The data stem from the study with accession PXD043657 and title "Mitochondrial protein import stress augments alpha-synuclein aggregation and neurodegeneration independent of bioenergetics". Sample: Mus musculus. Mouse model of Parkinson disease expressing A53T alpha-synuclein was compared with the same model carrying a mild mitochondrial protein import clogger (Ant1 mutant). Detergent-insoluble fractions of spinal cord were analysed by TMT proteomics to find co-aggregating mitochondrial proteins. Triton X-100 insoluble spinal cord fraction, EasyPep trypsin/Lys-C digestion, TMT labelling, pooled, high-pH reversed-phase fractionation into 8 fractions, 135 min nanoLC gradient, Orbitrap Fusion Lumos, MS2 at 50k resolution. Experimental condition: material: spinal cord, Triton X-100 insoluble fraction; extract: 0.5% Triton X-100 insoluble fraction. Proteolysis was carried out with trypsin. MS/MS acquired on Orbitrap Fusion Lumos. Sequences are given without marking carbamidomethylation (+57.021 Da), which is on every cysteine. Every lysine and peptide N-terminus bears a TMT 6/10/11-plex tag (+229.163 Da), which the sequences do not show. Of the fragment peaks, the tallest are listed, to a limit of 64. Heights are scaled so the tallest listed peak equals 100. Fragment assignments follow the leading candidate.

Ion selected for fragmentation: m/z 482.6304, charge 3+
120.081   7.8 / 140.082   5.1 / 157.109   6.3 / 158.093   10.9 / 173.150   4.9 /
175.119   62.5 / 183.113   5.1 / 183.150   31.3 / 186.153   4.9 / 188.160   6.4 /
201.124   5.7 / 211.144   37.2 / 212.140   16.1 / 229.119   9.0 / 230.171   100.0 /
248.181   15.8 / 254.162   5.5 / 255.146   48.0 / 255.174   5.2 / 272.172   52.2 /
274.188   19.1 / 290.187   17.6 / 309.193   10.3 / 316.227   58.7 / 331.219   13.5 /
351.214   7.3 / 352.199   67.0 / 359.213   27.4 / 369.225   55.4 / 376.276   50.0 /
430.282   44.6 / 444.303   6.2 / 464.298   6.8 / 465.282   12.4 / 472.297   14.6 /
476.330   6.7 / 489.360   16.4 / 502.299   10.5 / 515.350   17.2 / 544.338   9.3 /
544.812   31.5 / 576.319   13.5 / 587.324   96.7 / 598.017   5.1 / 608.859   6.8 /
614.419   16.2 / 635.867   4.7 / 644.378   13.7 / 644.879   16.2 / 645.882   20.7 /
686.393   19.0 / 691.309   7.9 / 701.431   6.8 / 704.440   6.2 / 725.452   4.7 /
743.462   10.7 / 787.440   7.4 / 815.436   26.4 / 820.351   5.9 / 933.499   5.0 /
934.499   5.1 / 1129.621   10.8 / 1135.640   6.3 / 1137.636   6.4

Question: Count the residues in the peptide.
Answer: Number of residues: 8.

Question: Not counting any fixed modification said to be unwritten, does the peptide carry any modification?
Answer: The answer is no.

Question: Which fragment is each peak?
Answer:
230.17 → whole tag
316.23 → y3++
331.22 → a1
359.21 → b1
376.28 → y1
430.28 → y5++
444.30 → a2
472.30 → b2
515.35 → y2-NH3
544.34 → y7++
587.32 → b3
614.42 → y3-NH3
686.39 → b4
743.46 → y4-NH3
787.44 → a5
815.44 → b5

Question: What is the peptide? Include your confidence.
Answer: EIDVEVRK (99%)

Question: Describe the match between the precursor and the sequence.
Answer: Computed m/z 482.6291, giving +2.7 ppm error.